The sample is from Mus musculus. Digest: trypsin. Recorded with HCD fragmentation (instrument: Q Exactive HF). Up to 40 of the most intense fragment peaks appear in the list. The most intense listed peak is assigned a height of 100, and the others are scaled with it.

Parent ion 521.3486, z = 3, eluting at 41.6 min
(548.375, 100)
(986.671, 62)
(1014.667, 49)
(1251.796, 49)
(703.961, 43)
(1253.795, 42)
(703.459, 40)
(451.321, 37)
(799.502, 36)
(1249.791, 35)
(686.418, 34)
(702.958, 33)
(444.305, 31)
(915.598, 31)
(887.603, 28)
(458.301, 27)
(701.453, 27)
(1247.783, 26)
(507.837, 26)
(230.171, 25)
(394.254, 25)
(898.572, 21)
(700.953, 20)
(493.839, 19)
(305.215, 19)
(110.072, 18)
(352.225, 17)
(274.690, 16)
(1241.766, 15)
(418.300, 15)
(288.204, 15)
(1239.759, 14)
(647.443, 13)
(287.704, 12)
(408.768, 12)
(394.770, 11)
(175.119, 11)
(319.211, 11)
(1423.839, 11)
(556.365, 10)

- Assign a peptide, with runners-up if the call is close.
  (+304.21)-LRELVVPK(+304.21)
Confidence: 0.99
Competing matches: none

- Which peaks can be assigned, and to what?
  y(2) 2+ (274.69) | b(2) 2+ (287.70) | whole tag (305.22) | b(3) 2+ (352.23) | b(4) 2+ (408.77) | b(1) (418.30) | y(1) (451.32) | b(5) 2+ (458.30) | b(6) 2+ (507.84) | y(2) (548.38) | b(7) 2+ (556.37) | y(3) (647.44) | b(3)-NH3 (686.42) | b(4)-NH3 (799.50) | a(5) (887.60) | b(5)-NH3 (898.57) | b(5) (915.60) | a(6) (986.67) | b(6) (1014.67)

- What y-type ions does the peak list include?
  y1, y2 and y3.

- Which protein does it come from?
  Lon protease homolog, mitochondrial (Lonp1, Q8CGK3), residues 414 to 421.

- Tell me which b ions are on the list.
  b1, b2, b3, b4, b5, b6 and b7.

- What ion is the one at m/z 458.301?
  The ion b(5) 2+ gives the peak at m/z 458.301; it corresponds to the first 5 residues (LRELV), charge 2+.